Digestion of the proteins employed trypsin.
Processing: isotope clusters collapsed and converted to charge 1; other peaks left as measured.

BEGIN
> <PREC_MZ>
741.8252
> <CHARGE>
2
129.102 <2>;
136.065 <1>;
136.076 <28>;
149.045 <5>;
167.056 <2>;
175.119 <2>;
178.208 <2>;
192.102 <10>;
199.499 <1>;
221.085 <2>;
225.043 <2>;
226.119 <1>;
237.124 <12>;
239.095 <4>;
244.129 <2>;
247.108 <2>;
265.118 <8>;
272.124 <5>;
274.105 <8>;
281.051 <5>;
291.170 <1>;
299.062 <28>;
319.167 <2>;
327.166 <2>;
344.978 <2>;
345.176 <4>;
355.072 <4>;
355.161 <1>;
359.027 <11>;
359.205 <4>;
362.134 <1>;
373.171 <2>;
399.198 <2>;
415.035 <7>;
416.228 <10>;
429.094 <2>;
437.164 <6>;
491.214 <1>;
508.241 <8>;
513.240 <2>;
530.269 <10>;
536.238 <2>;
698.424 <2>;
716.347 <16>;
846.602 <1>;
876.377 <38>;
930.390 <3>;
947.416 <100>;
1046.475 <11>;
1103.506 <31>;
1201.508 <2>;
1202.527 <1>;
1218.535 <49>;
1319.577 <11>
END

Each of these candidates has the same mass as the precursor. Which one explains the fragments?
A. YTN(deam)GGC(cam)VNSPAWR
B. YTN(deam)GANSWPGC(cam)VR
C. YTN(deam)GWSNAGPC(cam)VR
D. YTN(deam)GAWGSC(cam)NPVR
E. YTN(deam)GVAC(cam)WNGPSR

Option E: YTN(deam)GVAC(cam)WNGPSR.

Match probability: 0.99
Identified fragments:
- y1, 175.119
- y3, 359.205
- y4, 416.228
- y5, 530.269
- y6, 716.347
- y7, 876.377
- y8, 947.416
- y9, 1046.475
- y10, 1103.506
- y11, 1218.535
- y12, 1319.577
- b2, 265.118
- b4, 437.164
- b5, 536.238
- y4-NH3, 399.198
- y5-NH3, 513.240
- y8-NH3, 930.390
- y11-NH3, 1201.508
- b2-H2O, 247.108
- b3-H2O, 362.134
- a2, 237.124
- a5, 508.241
- int(N(deam)GV), 272.124
- int(TN(deam)G), 274.105
- int(TN(deam)GV), 373.171
- imm Y, 136.076